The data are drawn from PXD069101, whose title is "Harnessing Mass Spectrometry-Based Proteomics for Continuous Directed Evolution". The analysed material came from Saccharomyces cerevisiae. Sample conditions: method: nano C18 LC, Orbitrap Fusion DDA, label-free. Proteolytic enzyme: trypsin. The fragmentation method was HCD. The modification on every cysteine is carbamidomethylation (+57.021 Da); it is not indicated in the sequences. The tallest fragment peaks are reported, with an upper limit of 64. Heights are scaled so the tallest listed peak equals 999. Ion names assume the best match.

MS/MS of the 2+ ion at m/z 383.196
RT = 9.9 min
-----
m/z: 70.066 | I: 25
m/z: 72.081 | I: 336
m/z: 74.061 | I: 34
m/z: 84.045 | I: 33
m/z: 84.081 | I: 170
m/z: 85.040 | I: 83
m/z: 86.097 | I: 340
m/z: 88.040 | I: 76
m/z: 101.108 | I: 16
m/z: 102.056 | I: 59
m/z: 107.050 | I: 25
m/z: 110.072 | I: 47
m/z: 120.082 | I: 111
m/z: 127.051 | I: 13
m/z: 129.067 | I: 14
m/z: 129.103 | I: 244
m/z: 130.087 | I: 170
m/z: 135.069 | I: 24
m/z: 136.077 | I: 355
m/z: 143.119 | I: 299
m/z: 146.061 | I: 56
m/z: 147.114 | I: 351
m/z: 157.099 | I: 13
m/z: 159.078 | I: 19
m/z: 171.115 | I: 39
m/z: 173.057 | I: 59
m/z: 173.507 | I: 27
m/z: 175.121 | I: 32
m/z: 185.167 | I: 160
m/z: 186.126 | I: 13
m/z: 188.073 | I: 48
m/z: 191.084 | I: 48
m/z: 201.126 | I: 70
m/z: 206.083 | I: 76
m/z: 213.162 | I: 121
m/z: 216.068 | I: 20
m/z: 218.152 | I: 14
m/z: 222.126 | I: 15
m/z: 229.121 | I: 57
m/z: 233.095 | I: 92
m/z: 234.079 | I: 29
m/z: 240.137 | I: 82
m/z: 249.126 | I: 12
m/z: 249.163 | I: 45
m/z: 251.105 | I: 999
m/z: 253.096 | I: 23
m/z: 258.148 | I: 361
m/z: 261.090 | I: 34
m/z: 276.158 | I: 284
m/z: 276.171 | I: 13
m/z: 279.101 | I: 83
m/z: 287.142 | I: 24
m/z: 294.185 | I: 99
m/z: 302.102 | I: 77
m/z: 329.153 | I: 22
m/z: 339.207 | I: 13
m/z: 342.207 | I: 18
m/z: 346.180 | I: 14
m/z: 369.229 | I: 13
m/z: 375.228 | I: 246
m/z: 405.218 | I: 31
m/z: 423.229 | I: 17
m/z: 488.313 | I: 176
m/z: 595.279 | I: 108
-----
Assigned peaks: 147.114 y1, 294.185 y2, 423.229 y3, 595.279 y5, 171.115 b2, 129.103 y1-H2O, 130.087 y1-NH3, 276.171 y2-H2O, 405.218 y3-H2O, 143.119 a2, 302.102 internal GDE, 72.081 imm V, 84.045 imm E-H2O, 84.081 imm K-NH3, 88.040 imm D, 101.108 imm K, 102.056 imm E, 120.082 imm F
Peptide call: AVGDEFK
Confidence: fairly confident
Modified residues: none; Elemental formula: C34H52N8O12; Calculated monoisotopic mass: 764.3705 Da; Explained intensity: 34%; Taxon: Saccharomyces cerevisiae; Order not fixed by the main ion series: A1-V2, G3-D4